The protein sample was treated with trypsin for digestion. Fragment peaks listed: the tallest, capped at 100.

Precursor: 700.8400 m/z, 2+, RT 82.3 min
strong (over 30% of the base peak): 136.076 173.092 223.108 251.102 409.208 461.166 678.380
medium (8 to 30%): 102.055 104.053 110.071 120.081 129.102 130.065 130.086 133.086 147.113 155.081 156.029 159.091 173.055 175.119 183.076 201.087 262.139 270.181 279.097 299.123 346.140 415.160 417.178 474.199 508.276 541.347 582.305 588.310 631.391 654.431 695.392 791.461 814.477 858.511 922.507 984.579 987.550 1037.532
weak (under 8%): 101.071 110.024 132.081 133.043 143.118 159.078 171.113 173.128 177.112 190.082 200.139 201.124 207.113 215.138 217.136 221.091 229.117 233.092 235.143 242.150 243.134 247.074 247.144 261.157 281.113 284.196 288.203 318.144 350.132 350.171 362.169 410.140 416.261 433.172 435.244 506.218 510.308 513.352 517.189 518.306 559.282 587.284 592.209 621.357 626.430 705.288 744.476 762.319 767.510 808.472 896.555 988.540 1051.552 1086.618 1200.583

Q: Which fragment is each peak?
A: 147.113 is y1 +K, 262.139 is y2 +D, 409.208 is y3 +F, 508.276 is y4 +V, 621.357 is y5 +I, 678.380 is y6 +G, 791.461 is y7 +L, 922.507 is y8 +M, 1037.532 is y9 +D, 201.087 is b2 +EA, 129.102 is y1-H2O, 130.086 is y1-NH3, 183.076 is b2-H2O, 346.140 is b3-H2O, 461.166 is b4-H2O, 592.209 is b5-H2O, 705.288 is b6-H2O, 762.319 is b7-H2O, 102.055 is a1, 173.092 is a2, 143.118 is LG-CO internal, 171.113 is LG internal, 247.074 is DM internal, 247.144 is VF internal, 251.102 is YD-CO internal, 270.181 is GIV internal, 279.097 is YD internal, 284.196 is LGI internal, 350.132 is AYD internal, 362.169 is VFD internal, 410.140 is YDM internal, 417.178 is DMLG internal, 104.053 is Imm-M, 120.081 is Imm-F, 136.076 is Imm-Y

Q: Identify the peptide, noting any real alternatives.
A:
1) EAYDMLGIVFDK	99%

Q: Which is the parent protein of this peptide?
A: NADH-quinone oxidoreductase (B0X64_04090, A0A3N5CQW8, Helicobacter pylori), residues 147 to 158; number of other genes with the same peptide: 19.

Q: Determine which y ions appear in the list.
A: y1, y2, y3, y4, y5, y6, y7, y8 and y9.

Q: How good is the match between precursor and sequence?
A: The calculated m/z is 700.8420, so the error is -2.8 ppm.